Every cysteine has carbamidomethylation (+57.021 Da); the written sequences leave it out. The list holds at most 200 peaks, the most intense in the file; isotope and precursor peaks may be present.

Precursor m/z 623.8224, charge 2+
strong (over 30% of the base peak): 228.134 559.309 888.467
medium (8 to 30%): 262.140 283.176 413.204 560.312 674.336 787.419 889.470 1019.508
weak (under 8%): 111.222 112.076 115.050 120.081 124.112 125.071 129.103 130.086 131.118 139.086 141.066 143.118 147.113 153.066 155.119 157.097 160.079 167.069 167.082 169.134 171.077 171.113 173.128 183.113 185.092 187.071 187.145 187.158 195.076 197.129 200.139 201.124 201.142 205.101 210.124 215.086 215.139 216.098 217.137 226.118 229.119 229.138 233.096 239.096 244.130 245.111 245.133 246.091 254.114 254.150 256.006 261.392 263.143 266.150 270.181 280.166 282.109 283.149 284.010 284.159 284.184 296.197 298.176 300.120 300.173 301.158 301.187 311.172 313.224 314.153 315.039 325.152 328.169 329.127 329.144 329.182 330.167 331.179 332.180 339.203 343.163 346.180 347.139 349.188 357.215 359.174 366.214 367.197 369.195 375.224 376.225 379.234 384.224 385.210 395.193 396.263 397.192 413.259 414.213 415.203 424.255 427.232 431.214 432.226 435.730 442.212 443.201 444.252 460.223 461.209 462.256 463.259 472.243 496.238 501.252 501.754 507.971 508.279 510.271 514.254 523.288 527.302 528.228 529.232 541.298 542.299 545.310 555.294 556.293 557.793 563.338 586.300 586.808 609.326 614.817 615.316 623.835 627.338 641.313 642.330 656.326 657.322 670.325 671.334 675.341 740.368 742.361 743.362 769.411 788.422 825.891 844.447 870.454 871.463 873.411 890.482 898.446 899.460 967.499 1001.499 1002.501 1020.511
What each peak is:
  147.113 y1
  262.140 y2
  375.224 y3
  462.256 y4
  559.309 y5
  674.336 y6
  787.419 y7
  888.467 y8
  1019.508 y9
  115.050 b2
  228.134 b3
  359.174 b4
  460.223 b5
  129.103 y1-H2O
  130.086 y1-NH3
  244.130 y2-H2O
  245.111 y2-NH3
  357.215 y3-H2O
  541.298 y5-H2O
  656.326 y6-H2O
  769.411 y7-H2O
  385.210 y7-H2O(2+)
  870.454 y8-H2O
  435.730 y8-H2O(2+)
  1001.499 y9-H2O
  501.252 y9-H2O(2+)
  557.793 y10-H2O(2+)
  586.300 y11-H2O(2+)
  210.124 b3-H2O
  442.212 b5-H2O
  555.294 b6-H2O
  670.325 b7-H2O
  967.499 b10-H2O
  200.139 a3
  331.179 a4
  432.226 a5
  614.817 precursor-H2O(2+)
  143.118 internal-GL-CO
  157.097 internal-PS-CO
  167.082 internal-PS-H2O
  171.113 internal-GL
  173.128 internal-SL-CO
  183.113 internal-SL-H2O
  185.092 internal-PS
  187.145 internal-TI-CO
  197.129 internal-TI-H2O
  201.124 internal-SL
  205.101 internal-MT-CO
  215.086 internal-MT-H2O
  215.139 internal-TI
  217.137 internal-LM-CO
  229.119 internal-ID
  233.096 internal-MT
  245.133 internal-LM
  280.166 internal-PSL-H2O
  282.109 internal-DPS-H2O
  298.176 internal-PSL
  300.120 internal-DPS
  328.169 internal-LMT-H2O
  330.167 internal-TID
  346.180 internal-LMT
  413.204 internal-IDPS
  461.209 internal-MTID
  201.142 a3 M+1
  229.138 b3 M+1
  263.143 y2 M+1
  332.180 a4 M+1
  376.225 y3 M+1
  463.259 y4 M+1
  501.754 y9-H2O(2+) M+1
  542.299 y5-H2O M+1
  556.293 b6-H2O M+1
  560.312 y5 M+1
  615.316 precursor-H2O(2+) M+1
  671.334 b7-H2O M+1
  675.341 y6 M+1
  788.422 y7 M+1
  871.463 y8-H2O M+1
  889.470 y8 M+1
  890.482 y8 M+2
  1002.501 y9-H2O M+1
  1020.511 y9 M+1
Candidate peptides: {"GGLMTIDPSLDK": "confident"}
Chemical formula: C53H91N13O19S; Theoretical neutral mass: 1245.6275 Da; Protein: Translin-associated factor X-interacting protein 1 (TSNAXIP1, Q2TAA8); Protein positions: 590-601; Measured neutral mass: 1245.630 Da; Order not shown by the fragments: none

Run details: The sample comes from Homo sapiens. Digestion: trypsin. Fragmented using HCD.